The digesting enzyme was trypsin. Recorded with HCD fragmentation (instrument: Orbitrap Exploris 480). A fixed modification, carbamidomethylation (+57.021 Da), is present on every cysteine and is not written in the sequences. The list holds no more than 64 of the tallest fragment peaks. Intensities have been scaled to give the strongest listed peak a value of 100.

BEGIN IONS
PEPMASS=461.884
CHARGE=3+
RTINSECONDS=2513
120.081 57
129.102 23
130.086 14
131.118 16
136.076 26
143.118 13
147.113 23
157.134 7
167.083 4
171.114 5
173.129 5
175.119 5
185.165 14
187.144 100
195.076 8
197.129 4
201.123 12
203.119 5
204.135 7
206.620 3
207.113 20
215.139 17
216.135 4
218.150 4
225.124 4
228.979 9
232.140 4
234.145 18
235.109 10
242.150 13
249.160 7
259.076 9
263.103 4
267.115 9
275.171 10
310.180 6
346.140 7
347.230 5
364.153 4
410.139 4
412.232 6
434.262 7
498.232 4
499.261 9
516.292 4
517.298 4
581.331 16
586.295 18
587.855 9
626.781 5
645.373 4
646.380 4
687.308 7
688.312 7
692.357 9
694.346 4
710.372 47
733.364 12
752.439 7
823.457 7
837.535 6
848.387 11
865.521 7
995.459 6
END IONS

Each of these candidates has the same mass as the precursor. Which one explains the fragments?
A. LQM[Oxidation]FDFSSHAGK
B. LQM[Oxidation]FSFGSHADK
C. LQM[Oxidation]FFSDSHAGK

Candidate A: LQM[Oxidation]FDFSSHAGK.

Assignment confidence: 99%
Matched peaks:
mz,ion
147.113,y1
204.135,y2
275.171,y3
412.232,y4
206.620,y4++
499.261,y5
586.295,y6
733.364,y7
848.387,y8
995.459,y9
498.232,y9++
242.150,b2
129.102,y1-H2O
130.086,y1-NH3
626.781,y11-H2O++
225.124,b2-NH3
410.139,int(M[Oxidation]FD)
120.081,imm F